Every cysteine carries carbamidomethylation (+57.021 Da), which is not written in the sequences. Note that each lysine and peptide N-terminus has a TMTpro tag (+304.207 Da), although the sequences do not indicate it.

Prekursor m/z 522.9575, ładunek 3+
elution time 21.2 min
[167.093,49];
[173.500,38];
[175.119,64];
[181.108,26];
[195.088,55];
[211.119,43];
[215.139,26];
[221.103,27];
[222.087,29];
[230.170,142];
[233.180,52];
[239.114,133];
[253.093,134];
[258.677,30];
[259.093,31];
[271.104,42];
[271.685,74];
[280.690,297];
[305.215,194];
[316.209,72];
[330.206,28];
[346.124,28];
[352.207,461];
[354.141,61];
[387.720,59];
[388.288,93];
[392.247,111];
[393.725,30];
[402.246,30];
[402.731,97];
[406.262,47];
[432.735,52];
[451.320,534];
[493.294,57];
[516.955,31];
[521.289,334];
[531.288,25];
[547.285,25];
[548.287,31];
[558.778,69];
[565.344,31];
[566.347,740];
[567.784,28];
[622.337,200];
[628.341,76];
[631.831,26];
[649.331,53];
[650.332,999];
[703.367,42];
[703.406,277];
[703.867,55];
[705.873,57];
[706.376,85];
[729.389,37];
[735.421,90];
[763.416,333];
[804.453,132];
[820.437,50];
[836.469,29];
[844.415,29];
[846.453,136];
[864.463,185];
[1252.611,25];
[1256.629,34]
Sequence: SEEITHDK, secure, 99%
Molecular formula: C55[13C]14H113N13[15N]4O23 | Error: -2.5 ppm | Explained intensity: 73% | Observed mass: 1565.851 Da | Residues the ladder does not order: none
What each peak is: 451.320 -> y1+, 566.347 -> y2+, 703.406 -> y3+, 352.207 -> y3++, 804.453 -> y4+, 402.731 -> y4++, 392.247 -> b1+, 521.289 -> b2+, 650.332 -> b3+, 763.416 -> b4+, 864.463 -> b5+, 558.778 -> b7++, 393.725 -> y4-H2O++, 846.453 -> b5-H2O+, 493.294 -> a2+, 622.337 -> a3+, 735.421 -> a4+, 836.469 -> a5+, 516.955 -> p-H2O+++, 211.119 -> TH-CO internal, 215.139 -> IT internal, 221.103 -> TH-H2O internal, 239.114 -> TH internal, 253.093 -> HD internal, 259.093 -> EE internal, 354.141 -> THD internal, 305.215 -> whole tag

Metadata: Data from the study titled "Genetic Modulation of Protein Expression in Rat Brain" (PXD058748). Sample origin: Rattus norvegicus. Proteolytic enzyme: trypsin. Instrument = Orbitrap Fusion; fragmentation = HCD.